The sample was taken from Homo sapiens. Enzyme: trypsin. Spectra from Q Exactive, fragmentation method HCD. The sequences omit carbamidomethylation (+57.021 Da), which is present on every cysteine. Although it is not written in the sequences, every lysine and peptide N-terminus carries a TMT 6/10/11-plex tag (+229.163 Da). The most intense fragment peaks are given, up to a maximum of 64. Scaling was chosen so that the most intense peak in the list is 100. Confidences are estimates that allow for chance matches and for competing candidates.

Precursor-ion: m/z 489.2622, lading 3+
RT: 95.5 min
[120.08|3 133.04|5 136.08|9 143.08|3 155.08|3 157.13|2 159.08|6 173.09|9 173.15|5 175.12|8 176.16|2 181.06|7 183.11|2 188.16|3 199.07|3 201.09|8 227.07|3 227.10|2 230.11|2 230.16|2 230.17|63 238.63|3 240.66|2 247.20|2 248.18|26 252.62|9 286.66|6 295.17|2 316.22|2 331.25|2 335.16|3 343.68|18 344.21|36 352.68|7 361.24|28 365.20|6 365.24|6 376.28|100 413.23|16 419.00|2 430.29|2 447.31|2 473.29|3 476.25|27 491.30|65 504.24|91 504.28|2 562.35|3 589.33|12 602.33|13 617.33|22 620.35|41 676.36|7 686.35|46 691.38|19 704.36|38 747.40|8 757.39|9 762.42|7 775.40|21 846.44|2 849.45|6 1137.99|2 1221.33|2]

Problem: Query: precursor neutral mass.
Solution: 1464.765 Da, calculated as (m/z − 1.00728) × 3.

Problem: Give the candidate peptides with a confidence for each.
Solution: NCLSAAEDK
Confidence: 99%

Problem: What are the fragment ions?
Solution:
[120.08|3[none] 133.04|5[C(cam) immonium] 136.08|9[none] 143.08|3[int. AA] 155.08|3[none] 157.13|2[none] 159.08|6[int. SA] 173.09|9[int. AE-CO] 173.15|5[none] 175.12|8[none] 176.16|2[none] 181.06|7[none] 183.11|2[none] 188.16|3[none] 199.07|3[none] 201.09|8[int. AE] 227.07|3[none] 227.10|2[none] 230.11|2[int. SAA] 230.16|2[none] 230.17|63[whole tag] 238.63|3[none] 240.66|2[none] 247.20|2[none] 248.18|26[none] 252.62|9[none] 286.66|6[none] 295.17|2[none] 316.22|2[a1] 331.25|2[none] 335.16|3[none] 343.68|18[none] 344.21|36[b1] 352.68|7[none] 361.24|28[none] 365.20|6[none] 365.24|6[none] 376.28|100[y1] 413.23|16[none] 419.00|2[none] 430.29|2[none] 447.31|2[none] 473.29|3[y2-H2O] 476.25|27[a2] 491.30|65[y2] 504.24|91[b2] 504.28|2[none] 562.35|3[none] 589.33|12[a3] 602.33|13[y3-H2O] 617.33|22[b3] 620.35|41[y3] 676.36|7[a4] 686.35|46[b4-H2O] 691.38|19[y4] 704.36|38[b4] 747.40|8[a5] 757.39|9[b5-H2O] 762.42|7[y5] 775.40|21[b5] 846.44|2[b6] 849.45|6[y6] 1137.99|2[none] 1221.33|2[none]]

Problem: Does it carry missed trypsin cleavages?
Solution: No.

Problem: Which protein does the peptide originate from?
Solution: Core histone macro-H2A.2 (MACROH2A2, Q9P0M6), residues 296 to 304.

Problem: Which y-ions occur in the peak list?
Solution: y1, y2, y3, y4, y5 and y6.